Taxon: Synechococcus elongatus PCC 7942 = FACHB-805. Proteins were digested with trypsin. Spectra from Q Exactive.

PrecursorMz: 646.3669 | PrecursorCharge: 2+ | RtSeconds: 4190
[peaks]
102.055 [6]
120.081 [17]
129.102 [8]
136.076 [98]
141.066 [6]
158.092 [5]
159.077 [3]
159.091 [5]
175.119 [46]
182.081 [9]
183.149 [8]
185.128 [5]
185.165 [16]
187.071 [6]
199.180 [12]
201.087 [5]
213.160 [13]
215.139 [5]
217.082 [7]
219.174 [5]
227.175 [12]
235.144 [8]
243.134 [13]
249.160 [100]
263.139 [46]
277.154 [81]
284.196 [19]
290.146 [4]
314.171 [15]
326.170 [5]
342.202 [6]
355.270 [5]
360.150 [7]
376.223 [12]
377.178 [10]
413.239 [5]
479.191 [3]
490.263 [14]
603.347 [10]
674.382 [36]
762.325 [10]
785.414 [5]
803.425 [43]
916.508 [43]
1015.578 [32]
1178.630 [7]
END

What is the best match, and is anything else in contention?
LYVLEAILSDR
Reliability: confident, 99%

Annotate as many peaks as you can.
175.119 y1 +R
290.146 y2 +D
377.178 y3 +S
490.263 y4 +L
603.347 y5 +I
674.382 y6 +A
803.425 y7 +E
916.508 y8 +L
1015.578 y9 +V
1178.630 y10 +Y
277.154 b2 +LY
376.223 b3 +V
158.092 y1-NH3
360.150 y3-NH3
785.414 y7-H2O
249.160 a2
185.128 AI internal
185.165 VL-CO internal
199.180 IL-CO internal
201.087 EA internal
213.160 VL internal
215.139 LE-CO internal
227.175 IL internal
235.144 YV-CO internal
243.134 LE internal
263.139 YV internal
314.171 LEA internal
342.202 VLE internal
413.239 VLEA internal
102.055 immonium E
136.076 immonium Y

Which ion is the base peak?
You are looking at a2 at m/z 249.160, which corresponds to the first 2 residues (LY), charge 1+, minus CO.

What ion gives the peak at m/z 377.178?
The ion observed at m/z 377.178 is y3. It represents the last 3 residues (SDR), charge 1+.

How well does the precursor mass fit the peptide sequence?
The deviation from the calculated m/z of 646.3665 is +0.7 ppm.